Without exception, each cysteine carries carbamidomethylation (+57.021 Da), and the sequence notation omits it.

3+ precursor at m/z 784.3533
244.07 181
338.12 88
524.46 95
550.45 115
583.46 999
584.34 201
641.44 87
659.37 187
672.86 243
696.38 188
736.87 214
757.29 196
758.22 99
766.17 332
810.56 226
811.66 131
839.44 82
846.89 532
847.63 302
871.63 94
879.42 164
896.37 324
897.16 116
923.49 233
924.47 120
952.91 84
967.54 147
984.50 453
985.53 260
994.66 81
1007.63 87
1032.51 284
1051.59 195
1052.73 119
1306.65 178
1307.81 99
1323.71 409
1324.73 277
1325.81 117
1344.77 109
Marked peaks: 839.44 = y8, 1344.77 = y13, 672.86 = y13++, 736.87 = y14++, 846.89 = y16++, 896.37 = y17++, 952.91 = y18++, 659.37 = b7, 1007.63 = b10, 757.29 = b15++, 641.44 = b7-H2O, 879.42 = b9 or b17++
Candidates, best first:
- GCTGAIVGYQPFGGFNMSGTDSK: strong, 90%
PTMs: only the fixed ones; Matched intensity: 27%; Backbone bonds with an ion: 6 of 22; Taxon: Thermaerobacillus caldiproteolyticus; Neutral mass: 2350.038 Da; Order taken from the database: G1-A5, G8-Y9, P11-F15, N16-K23

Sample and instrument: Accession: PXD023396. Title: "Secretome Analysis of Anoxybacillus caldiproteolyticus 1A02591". The sample was prepared from Thermaerobacillus caldiproteolyticus. Sample conditions: strain: 1A02591; material: culture supernatant (secretome); medium: casein medium (0.3% casein, 0.2% yeast extract, artificial seawater, pH 7.5); time: 12 h growth at 55°C; extract: TCA/acetone precipitated proteins, trypsin digest; genome: JAEILW000000000. The digest was prepared with trypsin. MS/MS on LTQ Orbitrap Elite, fragmentation by CID. Expect fragment mass errors of up to 0.5 m/z.